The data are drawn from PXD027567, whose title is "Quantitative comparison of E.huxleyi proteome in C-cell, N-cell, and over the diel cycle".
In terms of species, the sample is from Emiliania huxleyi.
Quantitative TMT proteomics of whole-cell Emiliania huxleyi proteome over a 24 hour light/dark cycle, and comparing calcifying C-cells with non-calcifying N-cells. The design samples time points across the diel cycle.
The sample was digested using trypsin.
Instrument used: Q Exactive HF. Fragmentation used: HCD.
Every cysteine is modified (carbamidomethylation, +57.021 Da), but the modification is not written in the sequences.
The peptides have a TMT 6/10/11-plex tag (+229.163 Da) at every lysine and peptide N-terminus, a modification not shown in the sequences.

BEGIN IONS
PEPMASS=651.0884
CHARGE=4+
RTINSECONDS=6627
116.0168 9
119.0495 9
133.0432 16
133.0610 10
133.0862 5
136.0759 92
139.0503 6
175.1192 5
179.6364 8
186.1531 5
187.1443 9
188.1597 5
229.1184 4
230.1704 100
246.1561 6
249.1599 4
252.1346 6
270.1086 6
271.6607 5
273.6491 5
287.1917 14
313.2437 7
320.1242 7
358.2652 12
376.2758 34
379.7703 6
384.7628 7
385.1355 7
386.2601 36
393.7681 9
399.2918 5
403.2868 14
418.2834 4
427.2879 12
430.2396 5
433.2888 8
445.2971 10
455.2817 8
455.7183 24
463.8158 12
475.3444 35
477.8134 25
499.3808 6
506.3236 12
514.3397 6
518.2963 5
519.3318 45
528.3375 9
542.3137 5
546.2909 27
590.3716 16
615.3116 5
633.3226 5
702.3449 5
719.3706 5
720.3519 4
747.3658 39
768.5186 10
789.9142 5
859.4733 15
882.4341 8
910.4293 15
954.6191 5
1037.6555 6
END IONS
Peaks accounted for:
ion	m/z
y1	376.2758
y2	475.3444
y3	590.3716
y6	859.4733
y6²⁺	430.2396
y10²⁺	789.9142
b1	287.1917
b2	386.2601
b3	546.2909
b4	633.3226
b5	747.3658
b6	910.4293
b4-H2O	615.3116
a2	358.2652
a3	518.2963
a5	719.3706
a6	882.4341
internal PGD	270.1086
internal PGDD	385.1355
internal SK-H2O	427.2879
internal SK	445.2971
internal CDSK	720.3519
C(cam) immonium	133.0432
Y immonium	136.0759
intact tag	230.1704
Ranking:
  GVCSNYLCDSKPGDDVK - almost certain
Mods: only the fixed ones
Bonds covered: 11 of 16